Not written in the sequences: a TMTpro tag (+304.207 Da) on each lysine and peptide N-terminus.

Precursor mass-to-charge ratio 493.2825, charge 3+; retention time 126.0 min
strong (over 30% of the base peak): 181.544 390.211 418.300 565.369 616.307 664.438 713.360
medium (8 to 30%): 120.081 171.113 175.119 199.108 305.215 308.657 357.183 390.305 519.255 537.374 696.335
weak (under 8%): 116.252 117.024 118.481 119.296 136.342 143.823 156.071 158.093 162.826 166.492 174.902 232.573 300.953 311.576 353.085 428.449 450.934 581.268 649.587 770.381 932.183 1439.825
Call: LFVTPPEGSAR
Probability correct: 0.99
Modified residues: only the fixed ones
Chemical formula: C61[13C]7H109N15[15N]2O19
Precursor error: -0.3 ppm
Precursor neutral mass: 1476.826 Da
Stretches of unproven order: G8-A10
Identified fragments: y1 (175.119), y4 (390.211), y5 (519.255), y6 (616.307), y6++ (308.657), y7 (713.360), y7++ (357.183), b1 (418.300), b2 (565.369), b3 (664.438), y1-NH3 (158.093), y7-NH3 (696.335), a1 (390.305), a2 (537.374), int TP-CO (171.113), int TP (199.108), imm. F (120.081), intact tag (305.215)

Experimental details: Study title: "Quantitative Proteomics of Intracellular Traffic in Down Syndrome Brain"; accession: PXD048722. The biological source of the sample is Mus musculus. Experimental condition: strain: Ts65Dn x B6C3F1 offspring; material: cerebral cortex synaptic fraction; extract: Triton-insoluble synaptic fraction. The sample was digested using trypsin. MS used: Orbitrap Fusion.